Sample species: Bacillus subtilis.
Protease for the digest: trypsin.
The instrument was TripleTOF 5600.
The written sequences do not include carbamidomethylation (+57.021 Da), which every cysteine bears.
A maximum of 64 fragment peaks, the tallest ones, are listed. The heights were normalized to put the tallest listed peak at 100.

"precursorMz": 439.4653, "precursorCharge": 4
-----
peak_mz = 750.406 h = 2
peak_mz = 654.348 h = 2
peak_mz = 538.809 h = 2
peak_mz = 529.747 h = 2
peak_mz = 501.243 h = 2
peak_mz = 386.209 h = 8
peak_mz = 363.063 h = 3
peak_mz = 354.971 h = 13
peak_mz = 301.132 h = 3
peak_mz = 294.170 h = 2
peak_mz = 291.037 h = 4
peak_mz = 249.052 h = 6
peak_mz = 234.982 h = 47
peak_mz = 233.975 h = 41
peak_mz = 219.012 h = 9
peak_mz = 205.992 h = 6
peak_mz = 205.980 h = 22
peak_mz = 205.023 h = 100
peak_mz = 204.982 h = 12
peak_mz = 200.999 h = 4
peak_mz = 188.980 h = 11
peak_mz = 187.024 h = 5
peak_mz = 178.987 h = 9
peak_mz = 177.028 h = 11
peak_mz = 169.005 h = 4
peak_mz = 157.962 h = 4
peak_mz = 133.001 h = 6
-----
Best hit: YHRRPGSM[+15.9949]GPVDPNR
Chance of being right: 0.90
Runners-up: none in contention
Precursor error: -6.2 ppm | Share of listed intensity explained: 4% | Backbone bonds with an ion: 4 of 14 | Source protein: Large ribosomal subunit protein uL3 (rplC, P42920) | Location: 139-153 | Species: Bacillus subtilis | Observed mass: 1753.832 Da
Assigned peaks: 301.132 b2, 386.209 y3, 501.243 y4, 529.747 b9 2+